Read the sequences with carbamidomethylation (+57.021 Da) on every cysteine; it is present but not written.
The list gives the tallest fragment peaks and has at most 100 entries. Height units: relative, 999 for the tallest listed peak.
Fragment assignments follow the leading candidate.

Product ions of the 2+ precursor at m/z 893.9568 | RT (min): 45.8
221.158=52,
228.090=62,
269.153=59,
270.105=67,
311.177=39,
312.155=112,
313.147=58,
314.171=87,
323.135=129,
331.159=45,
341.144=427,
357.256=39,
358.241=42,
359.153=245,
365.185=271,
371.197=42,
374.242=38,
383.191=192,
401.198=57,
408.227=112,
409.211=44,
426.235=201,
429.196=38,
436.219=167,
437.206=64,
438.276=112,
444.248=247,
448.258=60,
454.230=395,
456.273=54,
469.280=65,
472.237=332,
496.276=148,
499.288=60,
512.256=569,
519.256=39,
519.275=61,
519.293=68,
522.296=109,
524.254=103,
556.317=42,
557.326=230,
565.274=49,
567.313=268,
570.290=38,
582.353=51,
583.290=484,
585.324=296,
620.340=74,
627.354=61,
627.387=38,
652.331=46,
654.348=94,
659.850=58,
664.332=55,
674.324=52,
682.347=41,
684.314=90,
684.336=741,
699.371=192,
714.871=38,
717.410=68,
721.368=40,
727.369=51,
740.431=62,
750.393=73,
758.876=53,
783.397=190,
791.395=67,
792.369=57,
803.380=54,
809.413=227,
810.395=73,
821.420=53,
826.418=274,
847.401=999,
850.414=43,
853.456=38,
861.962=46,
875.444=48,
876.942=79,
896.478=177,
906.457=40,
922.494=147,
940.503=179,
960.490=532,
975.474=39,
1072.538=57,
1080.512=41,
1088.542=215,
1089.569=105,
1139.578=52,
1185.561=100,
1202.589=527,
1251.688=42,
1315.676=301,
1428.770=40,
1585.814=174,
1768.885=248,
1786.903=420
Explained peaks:
  847.401 y7
  684.336 y6
  512.256 y4
  960.490 y8
  1202.589 y10
  583.290 y5
  341.144 b4-H2O
  1786.903 p
  454.230 b5-H2O
  472.237 b5
  1315.676 y11
  585.324 b6
  365.185 y3
  567.313 b6-H2O
  444.248 a5
  359.153 b4
  557.326 a6
  809.413 b8-H2O
  1088.542 y9
  699.371 b7
  783.397 y7-CH4SO
  940.503 b9
  922.494 b9-H2O
  1185.561 y10-NH3
  620.340 y6-CH4SO
  810.395 b8-NH3
  519.293 y5-CH4SO
  469.280 internal LLNQ
  448.258 y4-CH4SO
  861.962 p-CH4SO^2
  331.159 a4
  682.347 b7-NH3
  1428.770 y12
  519.256 internal NQLY
  714.871 y12^2
Candidates, best first: {"EAASLLNQLYTAFM(+15.99)AK": "confident, 98%"}
Elemental formula: C80H127N19O25S
Theoretical neutral mass: 1785.8971 Da
Mass error: +1.1 ppm
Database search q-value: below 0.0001
From protein: Succinate--CoA ligase [ADP-forming] subunit beta (sucC, B8GYZ1)
Location: 186-201

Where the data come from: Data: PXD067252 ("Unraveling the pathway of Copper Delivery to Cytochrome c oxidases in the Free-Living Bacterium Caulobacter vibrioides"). Material from Caulobacter vibrioides NA1000 was analysed. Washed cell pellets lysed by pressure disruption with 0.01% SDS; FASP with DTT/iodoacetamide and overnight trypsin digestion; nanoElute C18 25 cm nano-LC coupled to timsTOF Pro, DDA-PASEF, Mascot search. Sample details: strain: NA1000; material: whole cells. Protease for the digest: trypsin. Source instrument: timsTOF Pro.